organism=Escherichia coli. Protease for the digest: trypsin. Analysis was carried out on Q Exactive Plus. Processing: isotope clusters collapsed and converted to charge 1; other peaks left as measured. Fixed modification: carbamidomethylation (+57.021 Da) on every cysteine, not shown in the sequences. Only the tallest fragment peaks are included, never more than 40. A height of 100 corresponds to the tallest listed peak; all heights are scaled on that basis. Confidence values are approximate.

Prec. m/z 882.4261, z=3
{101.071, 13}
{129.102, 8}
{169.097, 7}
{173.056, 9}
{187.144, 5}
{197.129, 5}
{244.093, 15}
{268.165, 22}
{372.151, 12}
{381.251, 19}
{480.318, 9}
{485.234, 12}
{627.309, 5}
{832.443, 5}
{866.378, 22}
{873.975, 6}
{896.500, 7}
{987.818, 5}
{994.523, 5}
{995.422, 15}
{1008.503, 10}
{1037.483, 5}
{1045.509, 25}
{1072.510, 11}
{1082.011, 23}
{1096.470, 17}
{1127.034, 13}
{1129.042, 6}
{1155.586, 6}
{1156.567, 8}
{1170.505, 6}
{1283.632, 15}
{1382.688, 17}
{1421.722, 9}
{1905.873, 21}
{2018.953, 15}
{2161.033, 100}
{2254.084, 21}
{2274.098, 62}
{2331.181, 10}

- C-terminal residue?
  That is arginine (R).

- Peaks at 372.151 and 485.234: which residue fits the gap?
  The separation is 113.083, consistent with leucine or isoleucine (L/I) at residue mass 113.084.

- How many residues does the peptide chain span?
  24 residues.

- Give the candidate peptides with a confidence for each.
  1) DGAQLAALRPEVAEQTETMEQAMR: 99%

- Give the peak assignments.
  y(19) 2161.033, y(20) 2274.098, y(18)++ 1045.509, y(7) 866.378, y(16) 1905.873, y(9) 1096.470, b(3) 244.093, y(17) 2018.953, y(8) 995.422, immonium Q 101.071, b(4) 372.151, b(5) 485.234, y(19)-NH3++ 1072.510, b(2) 173.056, b(14) 1421.722, b(9) 896.500, y(20)-NH3++ 1129.042, b(7) 627.309

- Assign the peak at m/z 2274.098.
  Peak m/z 2274.098 -> y(20): the last 20 residues (LAALRPEVAEQTETMEQAMR), charge 1+.